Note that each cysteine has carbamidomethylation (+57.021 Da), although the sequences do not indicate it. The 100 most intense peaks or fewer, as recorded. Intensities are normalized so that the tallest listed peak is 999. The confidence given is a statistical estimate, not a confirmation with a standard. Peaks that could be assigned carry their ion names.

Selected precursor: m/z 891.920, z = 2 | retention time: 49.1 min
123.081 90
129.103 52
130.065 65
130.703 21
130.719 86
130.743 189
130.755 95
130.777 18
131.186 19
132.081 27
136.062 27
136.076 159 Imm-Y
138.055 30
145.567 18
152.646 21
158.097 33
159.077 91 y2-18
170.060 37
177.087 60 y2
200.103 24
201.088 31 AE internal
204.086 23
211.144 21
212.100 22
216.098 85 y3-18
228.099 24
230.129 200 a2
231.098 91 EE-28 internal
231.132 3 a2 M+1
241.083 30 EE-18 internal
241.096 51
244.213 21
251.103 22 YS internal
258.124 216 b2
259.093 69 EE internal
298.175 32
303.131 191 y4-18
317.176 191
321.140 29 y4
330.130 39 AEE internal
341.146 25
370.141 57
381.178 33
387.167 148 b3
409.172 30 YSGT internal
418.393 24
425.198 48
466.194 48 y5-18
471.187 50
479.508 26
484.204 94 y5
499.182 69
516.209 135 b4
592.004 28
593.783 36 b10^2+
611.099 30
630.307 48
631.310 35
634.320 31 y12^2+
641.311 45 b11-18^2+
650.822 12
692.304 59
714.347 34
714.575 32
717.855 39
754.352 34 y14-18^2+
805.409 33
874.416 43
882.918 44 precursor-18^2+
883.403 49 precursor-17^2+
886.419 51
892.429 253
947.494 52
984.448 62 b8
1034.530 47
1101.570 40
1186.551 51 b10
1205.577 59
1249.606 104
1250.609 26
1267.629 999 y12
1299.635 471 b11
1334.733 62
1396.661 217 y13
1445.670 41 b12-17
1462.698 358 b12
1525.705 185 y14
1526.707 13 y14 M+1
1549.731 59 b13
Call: WAEEPTNRTTLYSGTG
P(correct): 0.99
Other contenders: n/a
Molecular formula: C77H115N21O28 | Monoisotopic mass: 1781.8220 Da | Bond coverage: 9 of 15 | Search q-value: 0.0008 | Protein: Phosphatase and actin regulator 2 (PHACTR2, O75167) | Location: 375-390 | Protein's organism: Homo sapiens | Measured neutral mass: 1781.825 Da | Order not fixed by the main ion series: W1-A2, P5-R8, T15-G16

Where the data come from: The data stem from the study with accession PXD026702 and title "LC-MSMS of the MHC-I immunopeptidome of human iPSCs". Sample source (organism): Homo sapiens. The peptides were not produced by a protease digestion step. MS used: Q Exactive HF.